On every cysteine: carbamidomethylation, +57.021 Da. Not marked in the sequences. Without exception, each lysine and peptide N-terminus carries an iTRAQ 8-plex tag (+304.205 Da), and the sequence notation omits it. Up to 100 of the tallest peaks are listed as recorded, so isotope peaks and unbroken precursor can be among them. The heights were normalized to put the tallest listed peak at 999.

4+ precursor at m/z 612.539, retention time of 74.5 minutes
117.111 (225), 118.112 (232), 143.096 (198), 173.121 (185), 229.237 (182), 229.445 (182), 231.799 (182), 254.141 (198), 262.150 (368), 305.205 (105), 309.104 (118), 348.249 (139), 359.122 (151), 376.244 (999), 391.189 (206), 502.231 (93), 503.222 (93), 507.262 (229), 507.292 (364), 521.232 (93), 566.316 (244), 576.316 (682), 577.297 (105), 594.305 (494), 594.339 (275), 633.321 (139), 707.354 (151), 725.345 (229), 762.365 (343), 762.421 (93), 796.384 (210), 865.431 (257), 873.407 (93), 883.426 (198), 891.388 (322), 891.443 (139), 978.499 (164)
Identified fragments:
262.150 y2
391.189 y3
633.321 y5
762.365 y6
891.388 y7
376.244 b1
507.292 b2
725.345 b4
796.384 b5
883.426 b6
502.231 y4-H2O
873.407 y7-H2O
503.222 y8-NH3²⁺
576.316 b3-H2O
707.354 b4-H2O
865.431 b6-H2O
978.499 b7-H2O
348.249 a1
566.316 a3
117.111 tag reporter
118.112 tag reporter
Candidate sequences:
1) AMSMASILTNTMEELEESR [fairly high, 90%]
Molecular formula: C93[13C]7H171N26[15N]O37S3
Monoisotopic mass: 2446.1697 Da
Explained intensity: 66%
Bond coverage: 10 of 18
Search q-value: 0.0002
Precursor neutral mass: 2446.127 Da

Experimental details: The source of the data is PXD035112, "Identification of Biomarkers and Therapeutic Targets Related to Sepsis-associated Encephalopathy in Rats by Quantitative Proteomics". The sample was sourced from Rattus norvegicus. Experimental condition: strain: Sprague-Dawley; material: whole brain tissue; time: 24 h after surgery; mixed groups: cecal ligation and puncture sepsis and sham surgery. Protease for the digest: trypsin. Note that the instrument was TripleTOF 5600.